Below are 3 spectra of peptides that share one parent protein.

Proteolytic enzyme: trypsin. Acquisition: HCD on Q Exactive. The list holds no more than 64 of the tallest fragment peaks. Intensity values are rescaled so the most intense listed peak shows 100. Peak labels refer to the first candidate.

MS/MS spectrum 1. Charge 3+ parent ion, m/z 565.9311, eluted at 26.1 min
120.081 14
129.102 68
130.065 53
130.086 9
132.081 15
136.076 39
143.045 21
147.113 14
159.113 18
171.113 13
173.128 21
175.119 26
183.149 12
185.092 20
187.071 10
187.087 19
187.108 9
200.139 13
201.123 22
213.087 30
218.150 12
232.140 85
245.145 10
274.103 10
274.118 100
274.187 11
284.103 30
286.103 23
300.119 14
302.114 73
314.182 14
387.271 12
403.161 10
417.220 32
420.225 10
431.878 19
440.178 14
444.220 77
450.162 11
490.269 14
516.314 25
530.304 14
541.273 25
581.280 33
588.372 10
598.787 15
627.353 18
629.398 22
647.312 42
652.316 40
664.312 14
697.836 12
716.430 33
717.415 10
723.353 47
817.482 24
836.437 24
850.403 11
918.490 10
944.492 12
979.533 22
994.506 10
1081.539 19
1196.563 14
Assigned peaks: 175.119 is y1 +R; 232.140 is y2 +G; 444.220 is y4 +PN[+0.9840]; 581.280 is y5 +H; 652.316 is y6 +A; 723.353 is y7 +A; 836.437 is y8 +L; 994.506 is y10 +GT; 1081.539 is y11 +S; 541.273 is y11^2; 1196.563 is y12 +D; 598.787 is y12^2; 647.312 is y13^2 +P; 431.878 is y13^3; 697.836 is y14^2 +T; 302.114 is b2 +DW; 403.161 is b3 +T; 284.103 is b2-H2O; 274.118 is a2; 185.092 is int(PD-CO); 213.087 is int(PD); 300.119 is int(PDS)
Candidate: DWTPDSGTLAAHPN[+0.9840]GR (confident)

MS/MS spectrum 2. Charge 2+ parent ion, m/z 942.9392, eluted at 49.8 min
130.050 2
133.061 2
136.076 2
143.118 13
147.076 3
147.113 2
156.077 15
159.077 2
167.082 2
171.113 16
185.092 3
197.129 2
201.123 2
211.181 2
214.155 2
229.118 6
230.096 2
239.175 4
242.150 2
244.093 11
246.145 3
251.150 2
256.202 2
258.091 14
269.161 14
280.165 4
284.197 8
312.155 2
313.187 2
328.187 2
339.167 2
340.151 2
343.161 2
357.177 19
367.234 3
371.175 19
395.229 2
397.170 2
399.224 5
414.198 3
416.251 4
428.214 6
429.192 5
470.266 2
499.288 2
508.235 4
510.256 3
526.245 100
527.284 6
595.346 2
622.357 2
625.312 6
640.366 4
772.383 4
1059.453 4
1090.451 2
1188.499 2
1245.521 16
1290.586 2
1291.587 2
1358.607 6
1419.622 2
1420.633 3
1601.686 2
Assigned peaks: 156.077 is y1 +H; 269.161 is y2 +L; 429.192 is y3 +C[+57.0215]; 526.245 is y4 +P; 625.312 is y5 +V; 772.383 is y6 +F; 1059.453 is y9 +DGD; 1188.499 is y10 +E; 1245.521 is y11 +G; 1358.607 is y12 +L; 1601.686 is y14 +DQ; 171.113 is b2 +AV; 284.197 is b3 +L; 399.224 is b4 +D; 527.284 is b5 +Q; 640.366 is b6 +L; 251.150 is y2-H2O; 508.235 is y4-H2O; 510.256 is b5-NH3; 622.357 is b6-H2O; 143.118 is a2; 256.202 is a3; 499.288 is a5; 197.129 is int(VP); 201.123 is int(LD-CO); 214.155 is int(QL-CO); 229.118 is int(LD); 230.096 is int(PC[+57.0215]-CO); 242.150 is int(QL); 244.093 is int(DQ); 258.091 is int(PC[+57.0215]); 328.187 is int(VLD); 357.177 is int(LDQ); 371.175 is int(PC[+57.0215]L); 414.198 is int(DQLG); 428.214 is int(QLGE)
Candidate: AVLDQLGEDGDFVPC[+57.0215]LH (fairly confident)

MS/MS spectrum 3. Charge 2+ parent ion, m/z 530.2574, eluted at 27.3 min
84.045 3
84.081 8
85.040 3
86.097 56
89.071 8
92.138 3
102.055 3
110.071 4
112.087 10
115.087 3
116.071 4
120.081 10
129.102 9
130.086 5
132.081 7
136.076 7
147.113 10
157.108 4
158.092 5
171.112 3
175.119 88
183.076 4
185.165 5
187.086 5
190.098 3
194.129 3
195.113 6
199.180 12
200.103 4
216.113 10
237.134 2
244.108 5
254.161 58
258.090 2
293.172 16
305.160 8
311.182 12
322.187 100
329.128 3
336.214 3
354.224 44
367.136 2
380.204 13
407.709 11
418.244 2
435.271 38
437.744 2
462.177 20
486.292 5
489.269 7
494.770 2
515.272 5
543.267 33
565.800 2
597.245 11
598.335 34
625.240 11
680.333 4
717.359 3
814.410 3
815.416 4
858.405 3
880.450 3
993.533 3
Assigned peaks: 175.119 is y1 +R; 322.187 is y2 +F; 435.271 is y3 +L; 598.335 is y4 +Y; 254.161 is b2 +RP; 311.182 is b3 +G; 462.177 is b4 +C[+47.9847]; 625.240 is b5 +Y; 157.108 is y1-H2O; 158.092 is y1-NH3; 305.160 is y2-NH3; 418.244 is y3-NH3; 237.134 is b2-NH3; 293.172 is b3-H2O; 597.245 is a5; 86.097 is immonium L/I; 112.087 is immonium R-NH3; 120.081 is immonium F; 136.076 is immonium Y
Candidate: RPGC[+47.9847]YLFR (fairly confident)

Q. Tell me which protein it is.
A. Phosphoenolpyruvate carboxykinase [GTP] (pckG, A3DJE3, Acetivibrio thermocellus).

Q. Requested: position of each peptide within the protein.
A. RPGCYLFR (59-66), AVLDQLGEDGDFVPCLH (158-174), DWTPDSGTLAAHPNGR (368-383).

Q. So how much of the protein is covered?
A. covered=41; length=605 residues; coverage=7%